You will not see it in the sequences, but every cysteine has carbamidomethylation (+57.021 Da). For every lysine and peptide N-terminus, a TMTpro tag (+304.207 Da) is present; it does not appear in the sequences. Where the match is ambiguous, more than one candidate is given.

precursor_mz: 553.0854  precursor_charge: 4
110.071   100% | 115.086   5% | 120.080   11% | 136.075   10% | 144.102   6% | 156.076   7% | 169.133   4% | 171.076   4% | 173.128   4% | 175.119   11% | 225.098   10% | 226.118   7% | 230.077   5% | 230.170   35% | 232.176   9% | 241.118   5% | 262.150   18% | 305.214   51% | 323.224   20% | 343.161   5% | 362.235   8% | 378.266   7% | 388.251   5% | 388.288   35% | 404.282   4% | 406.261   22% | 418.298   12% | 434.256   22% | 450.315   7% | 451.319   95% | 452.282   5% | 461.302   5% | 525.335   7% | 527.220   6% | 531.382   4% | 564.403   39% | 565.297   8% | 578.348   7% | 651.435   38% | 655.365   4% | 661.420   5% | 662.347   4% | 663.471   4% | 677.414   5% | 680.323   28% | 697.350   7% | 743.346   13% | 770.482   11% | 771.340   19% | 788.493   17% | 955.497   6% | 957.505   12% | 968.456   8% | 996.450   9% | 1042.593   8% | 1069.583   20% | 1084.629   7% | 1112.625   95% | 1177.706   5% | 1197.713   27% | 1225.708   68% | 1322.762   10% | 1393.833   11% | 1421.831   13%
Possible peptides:
1. EMDKLPVHSIK | 99%
Mods: only the fixed ones
Chemical formula: C81[13C]21H172N18[15N]6O26S
Theoretical neutral mass: 2208.3122 Da
Explained intensity: 63%
Bond coverage: 10 of 10
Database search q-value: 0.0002
Organism: Mus musculus
Precursor neutral mass: 2208.312 Da
Assigned peaks: {"Imm-H": 110.071, "int HS": 225.098, "intact tag": 305.214, "a1": 406.261, "b1": 434.256, "y1": 451.319, "y2": 564.403, "b2": 565.297, "y3": 651.435, "int DKL": 661.420, "b3": 680.323, "y4-H2O": 770.482, "y4": 788.493, "a4": 1084.629, "b4": 1112.625, "a5": 1197.713, "b5": 1225.708, "b6": 1322.762, "a7": 1393.833, "b7": 1421.831}

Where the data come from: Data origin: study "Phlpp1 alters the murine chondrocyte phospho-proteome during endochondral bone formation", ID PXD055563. The biological material was derived from Mus musculus. Sample conditions: material: chondrocytes; extract: total protein (unenriched); fraction: 11. Proteins were digested with trypsin. The instrument used was Orbitrap Fusion Lumos.